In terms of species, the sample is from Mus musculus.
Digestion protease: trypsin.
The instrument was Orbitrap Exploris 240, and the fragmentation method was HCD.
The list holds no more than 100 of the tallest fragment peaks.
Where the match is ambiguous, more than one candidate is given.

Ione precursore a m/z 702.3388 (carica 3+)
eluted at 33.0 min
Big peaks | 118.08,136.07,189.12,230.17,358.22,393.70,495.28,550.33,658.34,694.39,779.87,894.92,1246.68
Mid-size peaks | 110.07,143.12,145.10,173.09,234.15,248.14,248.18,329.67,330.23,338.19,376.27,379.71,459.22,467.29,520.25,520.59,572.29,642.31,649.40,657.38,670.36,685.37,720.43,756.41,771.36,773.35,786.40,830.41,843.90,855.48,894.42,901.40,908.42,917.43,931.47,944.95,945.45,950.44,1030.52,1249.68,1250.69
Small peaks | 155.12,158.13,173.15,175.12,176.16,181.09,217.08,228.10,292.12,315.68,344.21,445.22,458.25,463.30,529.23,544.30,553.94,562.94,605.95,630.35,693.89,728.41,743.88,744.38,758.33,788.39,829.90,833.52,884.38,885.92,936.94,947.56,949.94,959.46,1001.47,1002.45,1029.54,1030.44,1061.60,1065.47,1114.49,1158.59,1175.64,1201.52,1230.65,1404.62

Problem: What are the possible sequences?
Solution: (tmt)-QHYQMIQREDQETAV, probability 0.99

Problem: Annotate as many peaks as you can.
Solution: 118.08 = y1, 189.12 = y2, 358.22 = b1, 495.28 = b2, 248.14 = b2 2+, 658.34 = b3, 329.67 = b3 2+, 786.40 = b4, 393.70 = b4 2+, 917.43 = b5, 459.22 = b5 2+, 1030.52 = b6, 779.87 = b10 2+, 843.90 = b11 2+, 908.42 = b12 2+, 771.36 = b10-NH3 2+, 949.94 = b13-H2O 2+, 330.23 = a1, 467.29 = a2, 630.35 = a3, 145.10 = int TA-CO, 173.09 = int TA, 292.12 = int YQ, 529.23 = int QRED, 110.07 = Imm-H, 136.07 = Imm-Y, 230.17 = intact tag, 950.44 = b13-H2O 2+ M+1

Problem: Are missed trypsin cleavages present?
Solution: Cleavage was missed after R8, for a total of 1.

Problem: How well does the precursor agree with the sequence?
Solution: That is an error of -12.6 ppm, since the calculated m/z is 702.3476.

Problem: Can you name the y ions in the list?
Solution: y1 and y2.

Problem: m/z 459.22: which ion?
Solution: m/z 459.22 corresponds to b5 2+, i.e. the first 5 residues (QHYQM), charge 2+.